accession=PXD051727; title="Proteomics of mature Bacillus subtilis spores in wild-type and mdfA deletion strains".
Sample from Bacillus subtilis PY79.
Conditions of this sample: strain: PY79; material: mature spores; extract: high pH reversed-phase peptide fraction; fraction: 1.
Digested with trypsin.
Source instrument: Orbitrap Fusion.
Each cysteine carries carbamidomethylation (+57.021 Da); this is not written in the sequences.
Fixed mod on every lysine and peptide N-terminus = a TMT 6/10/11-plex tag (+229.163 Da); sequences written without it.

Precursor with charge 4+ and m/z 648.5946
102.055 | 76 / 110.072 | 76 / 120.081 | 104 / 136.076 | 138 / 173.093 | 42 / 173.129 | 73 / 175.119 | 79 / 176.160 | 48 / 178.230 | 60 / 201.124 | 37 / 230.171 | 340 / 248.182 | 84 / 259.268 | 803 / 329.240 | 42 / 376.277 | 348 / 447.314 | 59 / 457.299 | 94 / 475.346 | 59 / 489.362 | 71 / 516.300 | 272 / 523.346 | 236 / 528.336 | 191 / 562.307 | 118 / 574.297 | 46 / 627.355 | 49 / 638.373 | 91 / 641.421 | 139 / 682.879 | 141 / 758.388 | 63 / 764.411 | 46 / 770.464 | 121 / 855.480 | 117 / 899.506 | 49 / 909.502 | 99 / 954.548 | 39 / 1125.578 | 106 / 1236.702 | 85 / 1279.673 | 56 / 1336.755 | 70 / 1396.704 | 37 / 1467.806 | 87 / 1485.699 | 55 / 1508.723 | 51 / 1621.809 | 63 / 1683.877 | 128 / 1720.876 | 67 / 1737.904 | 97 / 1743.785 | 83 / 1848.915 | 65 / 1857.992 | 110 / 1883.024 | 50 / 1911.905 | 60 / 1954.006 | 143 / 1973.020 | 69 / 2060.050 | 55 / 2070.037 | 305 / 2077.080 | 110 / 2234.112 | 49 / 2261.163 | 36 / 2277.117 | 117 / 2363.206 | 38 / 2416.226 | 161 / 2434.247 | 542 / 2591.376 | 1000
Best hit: TGQPLEVIERDTDRDNFK
Confidence: fairly confident, 90%
Modified residues: only the fixed ones; Elemental formula: C106[13C]8H185N29[15N]2O37; Monoisotopic mass: 2590.3757 Da; Intensity explained: 33%; Cleavages seen: 8 of 17; Protein: ATP-dependent Clp protease proteolytic subunit (clpP, P80244); Location: 158-175; Observed mass: 2590.349 Da
Marked peaks: 102.055 is imm(E) | 120.081 is imm(F) | 230.171 is intact tag | 376.277 is y1 | 516.300 is b3 | 523.346 is y2 | 855.480 is b6 | 954.548 is b7 | 1467.806 is b11 | 1683.877 is b13 | 2261.163 is y17 | 2591.376 is prec